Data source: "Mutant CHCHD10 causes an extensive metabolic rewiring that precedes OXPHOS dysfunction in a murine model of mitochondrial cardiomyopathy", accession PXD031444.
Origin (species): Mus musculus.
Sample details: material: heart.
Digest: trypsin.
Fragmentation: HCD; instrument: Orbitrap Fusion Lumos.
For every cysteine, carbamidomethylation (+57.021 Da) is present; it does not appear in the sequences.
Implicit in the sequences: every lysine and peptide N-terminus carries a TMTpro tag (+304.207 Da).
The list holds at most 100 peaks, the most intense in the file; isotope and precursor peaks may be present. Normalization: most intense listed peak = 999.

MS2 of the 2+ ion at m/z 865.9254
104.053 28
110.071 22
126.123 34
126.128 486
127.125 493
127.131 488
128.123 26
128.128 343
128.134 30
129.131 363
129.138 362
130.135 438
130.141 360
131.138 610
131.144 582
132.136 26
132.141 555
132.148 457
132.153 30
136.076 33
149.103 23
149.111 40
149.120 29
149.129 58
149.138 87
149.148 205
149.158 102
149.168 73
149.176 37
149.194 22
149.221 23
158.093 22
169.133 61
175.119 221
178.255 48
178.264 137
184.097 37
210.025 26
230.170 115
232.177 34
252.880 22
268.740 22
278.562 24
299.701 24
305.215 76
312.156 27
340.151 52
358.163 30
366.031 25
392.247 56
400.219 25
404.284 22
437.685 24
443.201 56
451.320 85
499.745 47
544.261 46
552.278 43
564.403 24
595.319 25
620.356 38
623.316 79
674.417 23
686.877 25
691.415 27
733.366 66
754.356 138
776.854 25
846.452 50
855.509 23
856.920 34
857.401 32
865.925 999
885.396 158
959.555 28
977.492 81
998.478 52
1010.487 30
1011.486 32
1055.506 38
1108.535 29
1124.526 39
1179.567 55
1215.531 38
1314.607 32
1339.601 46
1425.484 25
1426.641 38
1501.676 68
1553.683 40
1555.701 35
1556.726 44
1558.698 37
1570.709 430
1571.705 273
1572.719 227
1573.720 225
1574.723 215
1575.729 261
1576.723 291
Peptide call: SCAMMLGCVIER (99%)
PTMs: only the fixed ones
Molecular formula: C64[13C]7H124N18[15N]2O21S4
Mass error: +3.1 ppm
Observed mass: 1729.836 Da
Order taken from the database: I10-E11
Fragment annotation: precursor++ (865.93), reporter (131.14), reporter (131.14), reporter (132.14), reporter (127.13), reporter (127.13), reporter (126.13), reporter (132.15), reporter (130.14), reporter (129.13), reporter (129.14), reporter (130.14), reporter (128.13), y1+ (175.12), b5+ (885.40), b4+ (754.36), y8+ (977.49), b3+ (623.32), whole tag (305.22), y6+ (733.37), b1+ (392.25), y10+ (1179.57), b6+ (998.48), y7+ (846.45), y11+ (1339.60), b11+ (1556.73), b2+ (552.28), b8+ (1215.53), b7+ (1055.51), precursor-H2O++ (856.92), reporter (126.12), a5+ (857.40), b9+ (1314.61), reporter (128.13), reporter (132.15), y9+ (1108.54), imm. M (104.05), reporter (132.14), reporter (128.12), a3+ (595.32), y3-NH3+ (400.22), y1-NH3+ (158.09)